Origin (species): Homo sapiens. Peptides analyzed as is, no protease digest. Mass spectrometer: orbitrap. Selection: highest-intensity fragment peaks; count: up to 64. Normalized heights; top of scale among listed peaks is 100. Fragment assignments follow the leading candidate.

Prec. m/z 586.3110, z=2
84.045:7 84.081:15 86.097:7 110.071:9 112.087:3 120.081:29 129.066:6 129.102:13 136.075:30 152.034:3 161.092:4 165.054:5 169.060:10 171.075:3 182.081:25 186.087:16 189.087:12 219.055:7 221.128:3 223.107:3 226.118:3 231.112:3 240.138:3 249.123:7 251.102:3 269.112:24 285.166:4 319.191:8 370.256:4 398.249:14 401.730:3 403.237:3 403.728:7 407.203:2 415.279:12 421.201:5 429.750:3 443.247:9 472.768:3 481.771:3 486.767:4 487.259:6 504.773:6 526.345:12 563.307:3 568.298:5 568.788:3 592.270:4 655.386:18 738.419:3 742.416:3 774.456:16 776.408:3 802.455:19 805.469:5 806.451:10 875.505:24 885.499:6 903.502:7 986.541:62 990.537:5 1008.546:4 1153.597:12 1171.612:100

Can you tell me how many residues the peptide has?
A total of 9 residues.

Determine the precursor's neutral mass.
1170.607 Da, obtained as 2 × (m/z − 1.00728).

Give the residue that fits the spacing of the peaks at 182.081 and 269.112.
For a gap of 87.031, the match is serine (S), with residue mass 87.032.

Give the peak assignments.
ion	m/z
parent	1171.61
Y immonium	136.08
F immonium	120.08
y1	182.08
y2	269.11
a7	875.51
b6	802.46
b5	655.39
a6	774.46
K-NH3 immonium	84.08
b3	398.25
b4	526.35
b7-H2O++	443.25
b5-H2O++	319.19
E-H2O immonium	84.05
b7	903.50
L/I immonium	86.10
b7-H2O	885.50
b8-NH3++	487.26
b8	990.54
a3	370.26
b8-H2O++	486.77
b2	285.17
y2-H2O	251.10
b6++	401.73
R-NH3 immonium	112.09

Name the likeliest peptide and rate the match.
- RQLKEFTSY (confidence 0.99)

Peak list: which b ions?
b2, b3, b4, b5, b6, b7 and b8.

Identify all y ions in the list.
y1 and y2.

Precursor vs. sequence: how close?
Calculated m/z: 586.3089; error: +3.5 ppm.